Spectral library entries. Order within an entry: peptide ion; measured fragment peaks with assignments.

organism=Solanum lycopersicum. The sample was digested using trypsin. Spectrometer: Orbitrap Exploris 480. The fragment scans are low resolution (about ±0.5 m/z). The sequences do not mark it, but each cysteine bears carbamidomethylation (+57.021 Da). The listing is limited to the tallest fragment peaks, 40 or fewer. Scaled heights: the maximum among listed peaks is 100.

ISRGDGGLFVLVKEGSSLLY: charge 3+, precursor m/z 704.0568
(120.21,15) [imm F]
(129.10,15)
(136.15,42) [imm Y]
(165.05,30) [y1-NH3]
(182.12,44) [y1]
(201.14,13) [b2]
(295.11,21) [y2]
(397.26,15) [b4-NH3]
(438.28,15)
(489.22,14)
(501.99,17) [b10(2+)]
(529.31,16) [b5]
(584.32,16)
(602.33,33)
(643.32,14) [b7]
(686.30,22)
(715.39,20)
(728.36,19) [a8]
(756.41,33) [b8]
(757.46,19) [b8 13C]
(842.95,28) [b17-H2O(2+)]
(875.50,16) [a9]
(876.62,13)
(880.61,36)
(894.72,22)
(903.46,59) [b9]
(904.44,27) [b9 13C]
(974.51,31)
(975.57,15)
(1002.54,84) [b10]
(1003.50,38) [b10 13C]
(1087.62,24)
(1115.62,67) [b11]
(1116.53,30) [b11 13C]
(1186.62,45)
(1187.68,29)
(1214.68,100) [b12]
(1215.64,50) [b12 13C]
(1231.69,30)
(1232.69,14)
Certainty: confident